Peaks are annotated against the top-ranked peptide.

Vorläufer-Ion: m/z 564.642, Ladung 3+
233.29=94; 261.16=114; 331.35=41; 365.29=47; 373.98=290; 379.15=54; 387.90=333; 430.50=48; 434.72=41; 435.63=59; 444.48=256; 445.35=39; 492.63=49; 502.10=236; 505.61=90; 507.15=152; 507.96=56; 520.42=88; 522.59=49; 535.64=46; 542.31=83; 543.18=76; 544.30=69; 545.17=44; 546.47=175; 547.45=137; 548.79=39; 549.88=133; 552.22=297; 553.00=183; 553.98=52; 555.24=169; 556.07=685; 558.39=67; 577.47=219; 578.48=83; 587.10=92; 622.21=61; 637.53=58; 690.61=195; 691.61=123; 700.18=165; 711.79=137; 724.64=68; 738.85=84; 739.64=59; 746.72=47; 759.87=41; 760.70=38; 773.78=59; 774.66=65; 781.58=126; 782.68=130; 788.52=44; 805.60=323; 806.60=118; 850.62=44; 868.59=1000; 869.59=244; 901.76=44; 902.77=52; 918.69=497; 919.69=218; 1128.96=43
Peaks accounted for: 556.07 = y10-H2O++; 918.69 = y8+; 387.90 = b7++; 805.60 = y7+; 444.48 = b8++; 502.10 = b9++; 577.47 = y5+; 919.69 = y8+ isotope; 690.61 = y6+ or y12++; 546.47 = b5-H2O+; 700.18 = b13++; 782.68 = y14++; 806.60 = y7+ isotope; 587.10 = b11++; 520.42 = y4+; 578.48 = y5+ isotope; 558.39 = b10++; 774.66 = b7+; 622.21 = y11++; 788.52 = y7-NH3+; 1128.96 = y10+; 331.35 = b6++
Best candidate: KSPHNPIIDLGPEFK
Assignment confidence: high
Elemental formula: C78H122N20O22
Share of listed intensity explained: 47%
Residues the ladder does not order: S2-H4, P12-E13, F14-K15

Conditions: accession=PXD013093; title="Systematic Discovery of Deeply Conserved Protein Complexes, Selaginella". Source organism: Selaginella moellendorffii. Experimental condition: run type: fraction series; material: green tissue; extract: native protein extract, size exclusion chromatography; fraction: SEC fraction 20. The sample was digested using trypsin. Instrument: Orbitrap Fusion Lumos. The fragment scans are low resolution (about ±0.5 m/z).